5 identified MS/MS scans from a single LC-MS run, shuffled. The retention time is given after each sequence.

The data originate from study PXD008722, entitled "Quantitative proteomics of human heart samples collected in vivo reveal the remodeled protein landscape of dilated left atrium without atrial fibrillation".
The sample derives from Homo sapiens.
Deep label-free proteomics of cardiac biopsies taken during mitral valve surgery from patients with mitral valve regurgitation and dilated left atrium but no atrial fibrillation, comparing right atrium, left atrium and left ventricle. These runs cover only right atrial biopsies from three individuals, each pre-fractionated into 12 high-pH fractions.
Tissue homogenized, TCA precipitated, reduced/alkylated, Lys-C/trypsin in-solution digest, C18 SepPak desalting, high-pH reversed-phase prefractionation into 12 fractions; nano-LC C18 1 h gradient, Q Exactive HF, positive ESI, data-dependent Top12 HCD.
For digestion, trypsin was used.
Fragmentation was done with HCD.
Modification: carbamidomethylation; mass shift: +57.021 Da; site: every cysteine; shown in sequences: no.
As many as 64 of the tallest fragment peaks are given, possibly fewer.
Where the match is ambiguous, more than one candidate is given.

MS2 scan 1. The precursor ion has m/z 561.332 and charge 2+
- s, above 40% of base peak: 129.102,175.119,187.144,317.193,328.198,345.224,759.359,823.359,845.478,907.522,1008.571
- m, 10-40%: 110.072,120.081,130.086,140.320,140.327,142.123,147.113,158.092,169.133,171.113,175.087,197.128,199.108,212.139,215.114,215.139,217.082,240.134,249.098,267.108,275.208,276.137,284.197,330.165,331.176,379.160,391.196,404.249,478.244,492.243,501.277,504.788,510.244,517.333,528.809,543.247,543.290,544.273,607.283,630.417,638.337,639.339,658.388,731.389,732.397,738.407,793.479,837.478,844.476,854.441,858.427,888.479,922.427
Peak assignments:
  147.113 y1
  275.208 y2
  404.249 y3
  517.333 y4
  630.417 y5
  793.479 y6
  907.522 y7
  1008.571 y8
  504.788 y8^2
  215.139 b2
  492.243 b4
  129.102 y1-H2O
  130.086 y1-NH3
  197.128 b2-H2O
  187.144 a2
  379.160 internal TNY
  391.196 internal NYI
Matches:
1. ITNYIIEKK (prob. 0.99)
tR = 17.9 min

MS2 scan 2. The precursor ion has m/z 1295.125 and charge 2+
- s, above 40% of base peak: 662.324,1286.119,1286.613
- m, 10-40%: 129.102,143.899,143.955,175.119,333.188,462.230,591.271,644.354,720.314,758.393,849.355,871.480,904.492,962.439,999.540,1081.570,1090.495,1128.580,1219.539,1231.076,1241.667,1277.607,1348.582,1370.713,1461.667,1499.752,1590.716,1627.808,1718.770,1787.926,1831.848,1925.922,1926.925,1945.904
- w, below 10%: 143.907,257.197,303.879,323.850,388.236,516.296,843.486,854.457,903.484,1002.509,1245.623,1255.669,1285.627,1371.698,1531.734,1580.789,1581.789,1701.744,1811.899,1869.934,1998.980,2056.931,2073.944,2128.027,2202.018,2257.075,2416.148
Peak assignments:
  175.119 y1
  333.188 y3
  462.230 y4
  591.271 y5
  720.314 y6
  849.355 y7
  962.439 y8
  1090.495 y9
  1219.539 y10
  1348.582 y11
  1461.667 y12
  1590.716 y13
  1718.770 y14
  1831.848 y15
  1945.904 y16
  2073.944 y17
  2202.018 y18
  1231.076 y20^2
  257.197 b2
  388.236 b3
  516.296 b4
  644.354 b5
  758.393 b6
  871.480 b7
  999.540 b8
  1128.580 b9
  1241.667 b10
  1370.713 b11
  1499.752 b12
  1627.808 b13
  1869.934 b15
  1998.980 b16
  2128.027 b17
  2257.075 b18
  1701.744 y14-NH3
  2056.931 y17-NH3
  854.457 b7-NH3
  843.486 a7
  1286.119 precursor-H2O^2
  1286.613 precursor-NH3^2
Matches:
1. KKMQQNIQELEEQLEEEESAR (prob. 0.99)
tR = 46.6 min

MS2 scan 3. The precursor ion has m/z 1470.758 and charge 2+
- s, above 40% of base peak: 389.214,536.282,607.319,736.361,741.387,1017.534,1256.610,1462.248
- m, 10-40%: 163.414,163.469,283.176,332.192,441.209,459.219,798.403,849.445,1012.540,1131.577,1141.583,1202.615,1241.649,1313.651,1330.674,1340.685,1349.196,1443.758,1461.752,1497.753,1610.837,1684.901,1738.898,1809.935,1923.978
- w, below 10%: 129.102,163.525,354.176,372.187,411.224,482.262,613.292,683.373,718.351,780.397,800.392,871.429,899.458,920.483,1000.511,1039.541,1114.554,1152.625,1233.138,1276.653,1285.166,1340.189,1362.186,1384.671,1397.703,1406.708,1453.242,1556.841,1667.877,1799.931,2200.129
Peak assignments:
  332.192 y3
  389.214 y4
  536.282 y5
  607.319 y6
  736.361 y7
  849.445 y8
  920.483 y9
  1017.534 y10
  1131.577 y11
  1202.615 y12
  1330.674 y13
  1443.758 y14
  1556.841 y15
  1684.901 y16
  1799.931 y17
  2200.129 y21
  1241.649 y24^2
  1285.166 y25^2
  1349.196 y26^2
  1406.708 y27^2
  372.187 b3
  459.219 b4
  613.292 b6
  741.387 b7
  798.403 b8
  899.458 b9
  1012.540 b10
  1141.583 b11
  1256.610 b12
  1384.671 b13
  1497.753 b14
  1610.837 b15
  1738.898 b16
  1809.935 b17
  1923.978 b18
  1276.653 b24^2
  1362.186 b26^2
  1397.703 b27^2
  129.102 y1-H2O
  718.351 y7-H2O
  1000.511 y10-NH3
  1114.554 y11-NH3
  1313.651 y13-NH3
  1667.877 y16-NH3
  1233.138 y24-NH3^2
  1340.189 y26-H2O^2
  1340.685 y26-NH3^2
  354.176 b3-H2O
  441.209 b4-H2O
  780.397 b8-H2O
  1461.752 precursor-H2O^2
  1462.248 precursor-NH3^2
  283.176 internal PGK
  411.224 internal PALE
  482.262 internal PALEA
Matches:
1. KDQSPGKGTLEDQIIQANPALEAFGNAK (prob. 0.99)
tR = 52.4 min

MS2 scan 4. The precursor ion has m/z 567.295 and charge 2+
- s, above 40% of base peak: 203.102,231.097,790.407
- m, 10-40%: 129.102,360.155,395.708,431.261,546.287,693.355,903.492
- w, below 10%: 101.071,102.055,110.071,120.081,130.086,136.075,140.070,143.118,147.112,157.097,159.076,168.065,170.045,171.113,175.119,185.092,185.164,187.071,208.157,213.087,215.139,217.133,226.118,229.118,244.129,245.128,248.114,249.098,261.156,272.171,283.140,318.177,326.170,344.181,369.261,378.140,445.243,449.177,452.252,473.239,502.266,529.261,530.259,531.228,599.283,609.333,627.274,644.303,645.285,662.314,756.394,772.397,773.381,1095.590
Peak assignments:
  147.112 y1
  261.156 y2
  318.177 y3
  431.261 y4
  546.287 y5
  693.355 y6
  790.407 y7
  395.708 y7^2
  903.492 y8
  452.252 y8^2
  231.097 b2
  344.181 b3
  129.102 y1-H2O
  130.086 y1-NH3
  244.129 y2-NH3
  529.261 y5-NH3
  772.397 y7-H2O
  773.381 y7-NH3
  213.087 b2-H2O
  326.170 b3-H2O
  203.102 a2
  143.118 internal LG-CO
  171.113 internal LG
  217.133 internal PF-CO
  229.118 internal DL
  245.128 internal PF
  360.155 internal PFD
  473.239 internal IPFD
  530.259 internal PFDLG
  644.303 internal PFDLGN
  102.055 imm E
  120.081 imm F
Matches:
1. TEIPFDLGNK (prob. 0.99)
tR = 42.8 min

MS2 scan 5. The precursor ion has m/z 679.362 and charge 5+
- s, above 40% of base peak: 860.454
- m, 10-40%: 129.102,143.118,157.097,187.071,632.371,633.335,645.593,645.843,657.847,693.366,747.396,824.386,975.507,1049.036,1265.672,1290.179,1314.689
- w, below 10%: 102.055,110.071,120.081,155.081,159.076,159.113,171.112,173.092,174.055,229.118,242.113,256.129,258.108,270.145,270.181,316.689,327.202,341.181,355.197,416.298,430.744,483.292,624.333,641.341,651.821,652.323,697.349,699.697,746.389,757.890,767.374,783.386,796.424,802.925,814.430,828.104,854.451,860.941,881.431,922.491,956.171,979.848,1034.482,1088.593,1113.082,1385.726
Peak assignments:
  416.298 y3
  632.371 y5
  316.689 y5^2
  747.396 y6
  430.744 y7^2
  975.507 y8
  1088.593 y9
  1314.689 y11
  657.847 y11^2
  1385.726 y12
  693.366 y12^2
  757.890 y13^2
  624.333 y16^3
  1049.036 y18^2
  699.697 y18^3
  1113.082 y19^2
  828.104 y22^3
  1290.179 y23^2
  860.454 y23^3
  922.491 y25^3
  956.171 y26^3
  979.848 y27^3
  157.097 b2
  270.181 b3
  327.202 b4
  814.430 b9
  697.349 b8-H2O
  796.424 b9-H2O
  129.102 a2
  143.118 internal GL-CO
  155.081 internal PG
  159.076 internal GT
  171.112 internal GL
  173.092 internal AT
  187.071 internal GE
  229.118 internal LD
  256.129 internal PGT
  258.108 internal GEA
  341.181 internal SVPG
  355.197 internal KPE
  483.292 internal PGTVK
  102.055 imm E
Matches:
1. VGLGEATSVPGTVKPEDKLEAPELDLDSELRK (prob. 0.99)
tR = 49.8 min